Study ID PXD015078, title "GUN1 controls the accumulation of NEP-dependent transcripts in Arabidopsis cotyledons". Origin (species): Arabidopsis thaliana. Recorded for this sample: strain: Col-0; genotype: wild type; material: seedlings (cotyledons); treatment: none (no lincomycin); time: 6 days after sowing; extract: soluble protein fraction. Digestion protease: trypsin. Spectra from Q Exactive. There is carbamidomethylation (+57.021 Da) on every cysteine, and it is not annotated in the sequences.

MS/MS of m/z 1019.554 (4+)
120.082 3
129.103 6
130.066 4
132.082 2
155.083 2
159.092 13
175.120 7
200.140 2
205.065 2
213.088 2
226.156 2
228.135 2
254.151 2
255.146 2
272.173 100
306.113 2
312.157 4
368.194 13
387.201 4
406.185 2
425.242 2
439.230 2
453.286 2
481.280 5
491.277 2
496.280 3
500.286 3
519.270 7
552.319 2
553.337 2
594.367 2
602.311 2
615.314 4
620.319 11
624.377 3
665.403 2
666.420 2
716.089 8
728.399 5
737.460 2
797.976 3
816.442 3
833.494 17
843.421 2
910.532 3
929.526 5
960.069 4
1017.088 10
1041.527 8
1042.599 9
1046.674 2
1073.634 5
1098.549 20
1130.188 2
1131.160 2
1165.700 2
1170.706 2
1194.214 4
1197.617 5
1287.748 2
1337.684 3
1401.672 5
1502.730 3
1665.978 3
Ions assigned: 272.173 = y2 | 1098.549 = y10 | 833.494 = b16^2+ | 368.194 = PGVN internal | 159.092 = imm W | 620.319 = b6 | 1017.088 = b20^2+ | 1041.527 = y9 | 716.089 = b21^3+ | 175.120 = y1 | 519.270 = b5 | 481.280 = PGVNI internal | 929.526 = b9 | 1197.617 = y11 | 1401.672 = y13 | 728.399 = y6 | 1073.634 = b21^2+ | 312.157 = PDV internal | 387.201 = y3 | 960.069 = b19^2+ | 615.314 = y5 | 816.442 = b8 | 496.280 = PDVIA internal | 1502.730 = y14 | 1665.978 = b16 | 500.286 = y4 | 910.532 = b18^2+ | 1337.684 = y13-CH4SO | 797.976 = b15^2+ | 1170.706 = b11 | 254.151 = PGV internal | 213.088 = PD internal | 306.113 = TGM(ox) internal | 425.242 = PDVI internal | 843.421 = y7 | 228.135 = NI internal | 205.065 = GM(ox) internal | 1165.700 = b23^2+ | 255.146 = y2-NH3 | 155.083 = b2 | 406.185 = b4 | 602.311 = b6-H2O | 594.367 = PGVNIL internal | 226.156 = KP internal | 200.140 = NI-CO internal | 491.277 = a5
Shortlist: {"GPNHLTPVILKPDVIAPGVNILAGWTGM(ox)VGPTDLDIDPR": "confident, 99%"}
PTMs: oxidation on M28
Molecular formula: C184H296N48O54S
Intensity explained: 86%
Bond coverage: 26 of 38
Observed mass: 4074.187 Da
Stretches of unproven order: G1-P2, N3-H4, P7-V8, L10-K11, P12-I15, P17-G18, L22-A23, G24-W25, G27-M28, P31-T32